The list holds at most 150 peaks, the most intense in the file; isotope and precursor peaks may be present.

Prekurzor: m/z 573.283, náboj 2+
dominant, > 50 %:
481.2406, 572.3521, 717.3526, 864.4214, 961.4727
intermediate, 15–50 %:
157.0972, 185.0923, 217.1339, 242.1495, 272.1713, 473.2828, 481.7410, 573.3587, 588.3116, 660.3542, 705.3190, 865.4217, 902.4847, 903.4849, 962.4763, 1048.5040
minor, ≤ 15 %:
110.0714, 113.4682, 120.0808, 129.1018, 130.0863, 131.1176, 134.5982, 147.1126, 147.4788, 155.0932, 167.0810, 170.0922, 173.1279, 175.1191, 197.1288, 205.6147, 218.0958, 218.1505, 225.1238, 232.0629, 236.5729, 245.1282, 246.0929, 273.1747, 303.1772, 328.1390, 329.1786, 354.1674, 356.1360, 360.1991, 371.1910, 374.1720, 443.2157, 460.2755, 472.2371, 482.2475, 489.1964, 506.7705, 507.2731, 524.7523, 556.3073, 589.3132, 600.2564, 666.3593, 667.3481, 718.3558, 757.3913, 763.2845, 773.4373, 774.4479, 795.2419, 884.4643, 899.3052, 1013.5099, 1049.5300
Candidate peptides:
1) PSPFEDLNAR, probability 99%
Elemental formula: C50H76N14O17
Backbone bonds with an ion: 8 of 9
Source protein: Sprouty-related, EVH1 domain-containing protein 1 (SPRED1, Q7Z699)
Location: 175-184
Taxon: Homo sapiens
Measured neutral mass: 1144.551 Da
Ions assigned: 175.1191 y(1), 360.1991 y(3), 473.2828 y(4), 588.3116 y(5), 717.3526 y(6), 864.4214 y(7), 961.4727 y(8), 481.2406 y(8)^2, 1048.5040 y(9), 524.7523 y(9)^2, 185.0923 b(2), 472.2371 y(8)-H2O^2, 167.0810 b(2)-H2O, 157.0972 a(2), 217.1339 internal PF-CO, 245.1282 internal PF, 374.1720 internal PFE, 489.1964 internal PFED, 120.0808 imm. F, 481.7410 y(8)^2 M+1, 482.2475 y(8)^2 M+2, 589.3132 y(5) M+1, 718.3558 y(6) M+1, 865.4217 y(7) M+1, 962.4763 y(8) M+1

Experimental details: Origin (species): Homo sapiens. The peptides result from digestion with trypsin. Fragmentation was carried out by HCD.